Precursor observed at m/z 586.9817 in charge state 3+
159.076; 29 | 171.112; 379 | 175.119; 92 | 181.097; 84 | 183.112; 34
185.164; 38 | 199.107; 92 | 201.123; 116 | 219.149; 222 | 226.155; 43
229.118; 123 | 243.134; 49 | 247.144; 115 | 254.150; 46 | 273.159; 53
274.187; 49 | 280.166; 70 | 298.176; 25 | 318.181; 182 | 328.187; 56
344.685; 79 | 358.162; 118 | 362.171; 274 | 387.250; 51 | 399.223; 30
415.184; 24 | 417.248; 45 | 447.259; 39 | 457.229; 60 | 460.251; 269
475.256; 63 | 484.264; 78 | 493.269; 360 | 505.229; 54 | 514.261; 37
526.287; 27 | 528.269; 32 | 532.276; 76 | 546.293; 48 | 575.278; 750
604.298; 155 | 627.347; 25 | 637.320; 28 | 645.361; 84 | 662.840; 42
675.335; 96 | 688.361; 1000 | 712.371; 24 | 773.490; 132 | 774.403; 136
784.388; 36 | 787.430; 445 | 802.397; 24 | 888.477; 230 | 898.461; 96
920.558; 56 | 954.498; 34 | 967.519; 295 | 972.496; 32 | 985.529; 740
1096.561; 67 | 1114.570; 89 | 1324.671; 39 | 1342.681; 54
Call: AVFVDLEPTVIDE(+57.02)VR
Conf.: 90%
PTMs: carbamidomethylation on E13; Theoretical neutral mass: 1757.9200 Da; Explained intensity: 87%; Backbone bonds with an ion: 13 of 14; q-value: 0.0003
Fragment annotation:
y5: 688.361
y4: 575.278
y8: 985.529
y6: 787.430
b2: 171.112
y8 2+: 493.269
y8-H2O: 967.519
int(FVD): 362.171
y3: 460.251
y7: 888.477
int(VF-CO): 219.149
b3: 318.181
b7: 774.403
int(DL): 229.118
int(DLE): 358.162
int(TV): 201.123
int(VF): 247.144
int(PT): 199.107
y1: 175.119
y9: 1114.570
int(PT-H2O): 181.097
b6: 645.361
y5 2+: 344.685
y8-H2O 2+: 484.264
b5: 532.276
int(PTV-H2O): 280.166
y9-H2O: 1096.561
int(FVDL): 475.256
int(VDLE): 457.229
int(VDL): 328.187
y11: 1342.681
int(LE): 243.134
y2: 274.187
b4: 417.248
y11-H2O 2+: 662.840
y11-H2O: 1324.671
b5-H2O: 514.261
b9-H2O: 954.498
int(TV-H2O): 183.112
b9: 972.496
int(PTVID): 526.287
int(PTV): 298.176
b6-H2O: 627.347
int(IDE(+57.02)): 415.184
y12-H2O 2+: 712.371

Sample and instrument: The sample was sourced from Arabidopsis thaliana. Protease for the digest: trypsin.